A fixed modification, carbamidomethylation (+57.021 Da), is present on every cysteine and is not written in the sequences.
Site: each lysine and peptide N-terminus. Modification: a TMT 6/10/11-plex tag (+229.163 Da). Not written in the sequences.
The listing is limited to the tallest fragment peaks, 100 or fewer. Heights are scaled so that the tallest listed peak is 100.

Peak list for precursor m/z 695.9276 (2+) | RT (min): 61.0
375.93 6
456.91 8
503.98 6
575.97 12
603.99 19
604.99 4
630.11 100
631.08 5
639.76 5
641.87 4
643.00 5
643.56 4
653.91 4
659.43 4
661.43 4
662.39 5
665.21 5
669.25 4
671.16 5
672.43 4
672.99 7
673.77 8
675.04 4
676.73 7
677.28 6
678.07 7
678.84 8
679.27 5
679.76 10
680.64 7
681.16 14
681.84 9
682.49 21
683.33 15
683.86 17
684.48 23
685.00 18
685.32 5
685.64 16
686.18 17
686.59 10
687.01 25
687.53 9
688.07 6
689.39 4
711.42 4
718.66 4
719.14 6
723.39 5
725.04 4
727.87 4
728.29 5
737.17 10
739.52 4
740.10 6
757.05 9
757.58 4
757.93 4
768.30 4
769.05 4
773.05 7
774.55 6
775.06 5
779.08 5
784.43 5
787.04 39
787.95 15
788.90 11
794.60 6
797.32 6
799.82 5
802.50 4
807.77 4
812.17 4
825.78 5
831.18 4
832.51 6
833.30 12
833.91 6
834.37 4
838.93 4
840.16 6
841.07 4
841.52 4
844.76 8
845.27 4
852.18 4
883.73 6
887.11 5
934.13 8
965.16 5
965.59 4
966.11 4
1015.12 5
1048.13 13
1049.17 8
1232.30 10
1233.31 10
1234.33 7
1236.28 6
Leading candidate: LNFPSVQK
Conf.: 0.90
Close rivals: -
Formula: C59[13C]8H109N13[15N]2O16 | Calculated monoisotopic mass: 1389.8386 Da | Error: +1.5 ppm | Cleavages seen: 5 of 7 | Protein: Alpha-2-macroglobulin-like protein 1 (A2ML1, A8K2U0) | Position in protein: 31-38 | Taxon: Homo sapiens | Order taken from the database: P4-V6
Peak labels:
375.93  y1
456.91  b2
503.98  y2
575.97  a3
603.99  b3
604.99  b3 isotope
787.04  y5
887.11  b6
934.13  y6
1015.12  b7
1048.13  y7
1049.17  y7 isotope

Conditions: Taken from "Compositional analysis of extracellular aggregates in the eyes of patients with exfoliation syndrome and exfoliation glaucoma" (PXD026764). Sample species: Homo sapiens. Lens capsule and aqueous humor from cataract surgery patients with exfoliation syndrome or exfoliation glaucoma were compared with cataract controls using TMT proteomics. The aim was to define the composition of exfoliation material and find biomarkers. Conditions of this sample: material: lens capsule; fraction: 35% acetonitrile elution step. Digestion: trypsin. The instrument was Orbitrap Fusion, and the fragmentation method was CID. Low-resolution MS/MS; allow 0.5 m/z on fragment masses.